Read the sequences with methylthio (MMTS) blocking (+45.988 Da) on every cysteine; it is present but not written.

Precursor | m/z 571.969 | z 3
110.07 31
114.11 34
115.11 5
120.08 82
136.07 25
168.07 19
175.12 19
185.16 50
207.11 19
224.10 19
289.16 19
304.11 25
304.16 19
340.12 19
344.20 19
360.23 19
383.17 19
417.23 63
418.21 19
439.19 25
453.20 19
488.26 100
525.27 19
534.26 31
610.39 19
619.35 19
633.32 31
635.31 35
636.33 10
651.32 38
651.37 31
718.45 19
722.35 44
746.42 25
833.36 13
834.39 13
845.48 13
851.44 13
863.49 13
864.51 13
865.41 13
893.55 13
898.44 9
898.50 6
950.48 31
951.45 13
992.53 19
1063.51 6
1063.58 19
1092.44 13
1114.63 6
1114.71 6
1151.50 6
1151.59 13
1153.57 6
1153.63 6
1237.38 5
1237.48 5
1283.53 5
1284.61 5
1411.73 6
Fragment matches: 175.12 (y1 +R); 289.16 (y3 +GG); 417.23 (y4 +Q); 488.26 (y5 +A); 635.31 (y6 +F); 722.35 (y7 +S); 950.48 (y9 +VE); 1063.58 (y10 +I); 651.32 (b6); 863.49 (b8 +IV); 992.53 (b9 +E); 833.36 (y8-18); 834.39 (y8-17); 633.32 (b6-18); 746.42 (b7-18); 845.48 (b8-18); 185.16 (a2); 340.12 (internal DHS); 439.19 (internal VDHS); 110.07 (imm(H)); 120.08 (imm(F)); 636.33 (y6+i)
Likeliest peptide: VLVDHSIVESFAQGGR - 99%
Theoretical neutral mass: 1712.8846 Da
Matched intensity: 56%
Backbone bonds with an ion: 9 of 15
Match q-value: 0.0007
Organism: Corchorus olitorius
Precursor neutral mass: 1712.885 Da

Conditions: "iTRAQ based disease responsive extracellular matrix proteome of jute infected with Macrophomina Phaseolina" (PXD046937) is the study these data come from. The sample was taken from Corchorus olitorius. The study asks how the extracellular matrix (cell wall) proteome of jute seedlings changes over time after infection with the stem rot fungus Macrophomina phaseolina. An uninfected control and samples taken at 24, 48 and 96 hours post infection were labelled with iTRAQ 4-plex, pooled, split by SCX into eight fractions and analysed by LC-MS/MS, with four biological replicates described. The sample: run type: fraction series; material: seedling extracellular matrix; extract: CaCl2-extracted cell wall proteins; itraq mix: uninfected control (114), Macrophomina phaseolina infected 24 h (115), 48 h (116), 96 h (117); fraction: SCX fraction 8. Peptides were generated by digestion with trypsin. The instrument was TripleTOF 6600.